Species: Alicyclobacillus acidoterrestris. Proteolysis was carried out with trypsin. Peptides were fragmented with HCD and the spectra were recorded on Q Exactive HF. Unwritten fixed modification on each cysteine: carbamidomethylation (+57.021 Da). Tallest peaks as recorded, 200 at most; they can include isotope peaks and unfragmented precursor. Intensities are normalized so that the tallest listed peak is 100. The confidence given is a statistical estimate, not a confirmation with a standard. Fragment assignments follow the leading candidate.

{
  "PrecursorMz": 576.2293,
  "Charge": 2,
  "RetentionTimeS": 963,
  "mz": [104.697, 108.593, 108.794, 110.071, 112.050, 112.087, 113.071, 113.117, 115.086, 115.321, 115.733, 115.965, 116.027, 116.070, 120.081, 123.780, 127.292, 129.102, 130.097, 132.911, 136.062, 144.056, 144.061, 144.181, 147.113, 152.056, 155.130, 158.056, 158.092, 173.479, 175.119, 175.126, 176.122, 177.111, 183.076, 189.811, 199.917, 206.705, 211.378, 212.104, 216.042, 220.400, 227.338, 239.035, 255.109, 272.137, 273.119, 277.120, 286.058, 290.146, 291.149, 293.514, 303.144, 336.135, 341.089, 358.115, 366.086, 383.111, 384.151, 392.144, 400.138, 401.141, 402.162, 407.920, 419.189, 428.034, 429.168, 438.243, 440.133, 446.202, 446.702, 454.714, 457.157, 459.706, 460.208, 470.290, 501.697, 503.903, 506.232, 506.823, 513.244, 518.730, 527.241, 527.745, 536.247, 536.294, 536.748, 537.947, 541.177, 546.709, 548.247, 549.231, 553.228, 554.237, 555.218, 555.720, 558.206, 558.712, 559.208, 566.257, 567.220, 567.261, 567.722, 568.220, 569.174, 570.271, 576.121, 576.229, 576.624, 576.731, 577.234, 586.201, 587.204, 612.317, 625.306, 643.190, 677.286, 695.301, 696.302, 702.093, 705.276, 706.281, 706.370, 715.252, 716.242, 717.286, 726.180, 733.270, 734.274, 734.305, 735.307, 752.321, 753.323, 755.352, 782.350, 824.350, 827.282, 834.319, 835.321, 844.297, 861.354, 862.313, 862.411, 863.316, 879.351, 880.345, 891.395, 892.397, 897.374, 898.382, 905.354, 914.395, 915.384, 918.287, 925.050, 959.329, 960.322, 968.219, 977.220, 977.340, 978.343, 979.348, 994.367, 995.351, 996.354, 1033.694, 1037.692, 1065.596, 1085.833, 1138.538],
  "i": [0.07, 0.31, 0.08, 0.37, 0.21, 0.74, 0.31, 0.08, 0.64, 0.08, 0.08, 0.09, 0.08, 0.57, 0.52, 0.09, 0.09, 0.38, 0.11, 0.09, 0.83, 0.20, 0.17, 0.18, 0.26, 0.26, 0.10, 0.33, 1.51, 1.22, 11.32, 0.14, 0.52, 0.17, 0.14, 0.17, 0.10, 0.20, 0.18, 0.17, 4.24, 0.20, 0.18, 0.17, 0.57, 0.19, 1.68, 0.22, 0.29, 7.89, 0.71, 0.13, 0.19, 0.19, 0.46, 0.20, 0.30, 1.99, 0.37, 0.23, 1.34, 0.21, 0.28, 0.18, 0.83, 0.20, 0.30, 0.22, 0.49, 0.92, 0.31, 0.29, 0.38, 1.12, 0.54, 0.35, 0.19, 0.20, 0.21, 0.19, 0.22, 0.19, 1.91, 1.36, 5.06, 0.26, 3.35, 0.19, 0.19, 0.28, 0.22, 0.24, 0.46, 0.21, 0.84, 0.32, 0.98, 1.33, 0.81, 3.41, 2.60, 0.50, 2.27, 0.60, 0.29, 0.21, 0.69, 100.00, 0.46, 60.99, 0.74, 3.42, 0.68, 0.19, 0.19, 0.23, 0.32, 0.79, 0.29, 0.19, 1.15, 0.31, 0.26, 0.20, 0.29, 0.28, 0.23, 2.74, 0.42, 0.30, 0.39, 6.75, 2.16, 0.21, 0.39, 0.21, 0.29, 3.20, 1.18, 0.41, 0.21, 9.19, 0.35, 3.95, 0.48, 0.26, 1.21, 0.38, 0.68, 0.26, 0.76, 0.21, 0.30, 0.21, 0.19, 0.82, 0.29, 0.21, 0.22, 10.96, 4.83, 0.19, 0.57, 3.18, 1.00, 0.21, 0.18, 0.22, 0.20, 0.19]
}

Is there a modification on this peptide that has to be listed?
Yes, it carries phosphorylation on Y1.

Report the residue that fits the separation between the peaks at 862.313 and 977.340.
A difference of 115.027 is observed; it matches aspartate (D), residue mass 115.027.

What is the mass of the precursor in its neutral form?
1150.444 Da, found by subtracting 1.00728 from the m/z and multiplying the difference by 2.

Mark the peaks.
- y1, 175.12
- y2, 290.15
- y3, 419.19
- y4, 566.26
- y5, 695.30
- y6, 752.32
- y7^2+, 454.71
- b2, 400.14
- b3, 457.16
- b4, 586.20
- b5, 733.27
- b6, 862.31
- b7, 977.34
- y1-17, 158.09
- y2-18, 272.14
- y2-17, 273.12
- y3-17, 402.16
- y4-18, 548.25
- y4-17, 549.23
- y5-18, 677.29
- y6-18, 734.31
- y7-17, 891.40
- y7-17^2+, 446.20
- b2-17, 383.11
- b3-17, 440.13
- b4-17, 569.17
- b5-17, 716.24
- b6-18, 844.30
- b7-18, 959.33
- a1, 216.04
- a3, 429.17
- a4, 558.21
- a5, 705.28
- a6, 834.32
- precursor-98^2+, 527.24
- precursor-18^2+, 567.22
- precursor^2+, 576.23
- internal-EF, 277.12
- internal-FED, 392.14
- imm(R-17), 112.09
- imm(F), 120.08
- y1 13C, 176.12
- y2 13C, 291.15
- b2 13C, 401.14
- y7-17^2+ 13C, 446.70
- precursor-98^2+ 13C, 527.75
- y4 13C, 567.26
- precursor-18^2+ 13C, 567.72
- precursor-18^2+ 13C2, 568.22
- precursor^2+ 13C, 576.73
- precursor^2+ 13C2, 577.23
- b4 13C, 587.20
- y5 13C, 696.30
- a5 13C, 706.28
- b5 13C, 734.27
- y6 13C, 753.32
- a6 13C, 835.32
- b6 13C, 863.32
- y7-17 13C, 892.40
- b7 13C, 978.34
- b7 13C2, 979.35

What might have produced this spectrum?
Y(+79.97)RGEFEDR
Assignment confidence: 0.99